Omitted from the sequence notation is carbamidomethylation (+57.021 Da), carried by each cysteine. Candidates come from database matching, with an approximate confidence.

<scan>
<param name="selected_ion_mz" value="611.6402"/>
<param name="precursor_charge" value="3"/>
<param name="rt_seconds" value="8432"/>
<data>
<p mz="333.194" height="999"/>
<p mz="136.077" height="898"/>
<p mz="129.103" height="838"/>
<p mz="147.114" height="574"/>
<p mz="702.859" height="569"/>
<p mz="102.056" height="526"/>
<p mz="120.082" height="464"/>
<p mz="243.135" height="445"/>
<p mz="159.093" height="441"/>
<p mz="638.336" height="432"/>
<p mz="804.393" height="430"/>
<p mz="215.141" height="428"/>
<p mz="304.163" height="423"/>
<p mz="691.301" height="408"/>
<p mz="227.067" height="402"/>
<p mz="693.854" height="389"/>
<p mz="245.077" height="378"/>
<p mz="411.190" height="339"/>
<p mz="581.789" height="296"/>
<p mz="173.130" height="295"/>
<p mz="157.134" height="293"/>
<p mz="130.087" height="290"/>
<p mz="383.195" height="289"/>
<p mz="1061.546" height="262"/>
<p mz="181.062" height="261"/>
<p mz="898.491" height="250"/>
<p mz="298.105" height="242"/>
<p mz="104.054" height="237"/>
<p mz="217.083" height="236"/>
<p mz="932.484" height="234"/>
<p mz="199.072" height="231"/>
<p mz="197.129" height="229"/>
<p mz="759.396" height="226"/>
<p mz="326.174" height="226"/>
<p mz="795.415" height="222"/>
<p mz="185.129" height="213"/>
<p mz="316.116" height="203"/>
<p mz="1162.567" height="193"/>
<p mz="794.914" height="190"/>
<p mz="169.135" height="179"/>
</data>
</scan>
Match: EDALELTEKLDQDWK
Estimated confidence: very strong, 99%
Modified residues: none; Bond coverage: 11 of 14; Protein match: Nucleolar protein 14 (NOP14, P78316); Precursor neutral mass: 1831.899 Da
Peak identities: 147.114 y1, 333.194 y2, 691.301 y5, 804.393 y6, 932.484 y7, 1061.546 y8, 1162.567 y9, 581.789 y9 2+, 638.336 y10 2+, 702.859 y11 2+, 759.396 y12 2+, 794.914 y13 2+, 245.077 b2, 316.116 b3, 129.103 y1-H2O, 130.087 y1-NH3, 693.854 y11-H2O 2+, 227.067 b2-H2O, 298.105 b3-H2O, 411.190 b4-H2O, 102.056 a1, 217.083 a2, 157.134 int. AL-CO, 185.129 int. AL, 197.129 int. LT-H2O, 215.141 int. LT, 243.135 int. LE, 159.093 imm. W, 795.415 y13 2+ isotope

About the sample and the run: The sample was taken from Homo sapiens. Conditions of this sample: strain: HMEC; material: cell line. Enzyme: trypsin. Fragmentation method: HCD.